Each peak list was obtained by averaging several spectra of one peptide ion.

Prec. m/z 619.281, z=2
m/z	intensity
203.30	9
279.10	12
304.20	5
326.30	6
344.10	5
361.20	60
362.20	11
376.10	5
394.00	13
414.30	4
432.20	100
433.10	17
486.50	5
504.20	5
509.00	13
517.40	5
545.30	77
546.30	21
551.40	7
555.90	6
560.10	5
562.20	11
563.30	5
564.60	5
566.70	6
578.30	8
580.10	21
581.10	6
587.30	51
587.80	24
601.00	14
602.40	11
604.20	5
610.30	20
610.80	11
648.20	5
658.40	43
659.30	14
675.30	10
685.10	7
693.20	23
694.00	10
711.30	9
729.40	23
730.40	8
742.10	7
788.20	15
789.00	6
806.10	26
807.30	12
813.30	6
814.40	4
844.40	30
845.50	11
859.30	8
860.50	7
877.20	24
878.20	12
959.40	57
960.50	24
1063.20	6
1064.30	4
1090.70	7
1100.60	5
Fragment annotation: y2 (304.20) | y3 (361.20) | y4 (432.20) | y5 (545.30) | y6 (658.40) | y7 (729.40) | y8 (844.40) | y9 (959.40) | b2 (279.10) | b3 (394.00) | b4 (509.00) | b5 (580.10) | b6 (693.20) | b7 (806.10) | b8 (877.20) | b10 (1063.20) | y3-NH3 (344.10) | y7-H2O (711.30) | b3-H2O (376.10) | b5-H2O (562.20) | b6-H2O (675.30) | b7-H2O (788.20) | b8-H2O (859.30) | precursor-H2O 2+ (610.30) | y3 isotope (362.20) | y4 isotope (433.10) | y5 isotope (546.30) | b5-H2O isotope (563.30) | b5 isotope (581.10) | y6 isotope (659.30) | y7 isotope (730.40) | y8 isotope (845.50) | b8 isotope (878.20) | y9 isotope (960.50) | b10 isotope (1064.30)
First choice: M(ox)MDDALLAGER, 80%; MM(ox)DDALLAGER, 20%
Source protein: Glutamate/aspartate import solute-binding protein (gltI, P37902)

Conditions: Sample source (organism): Escherichia coli. The spectra were recorded with CID fragmentation. Fragment m/z values are accurate only to about 0.5.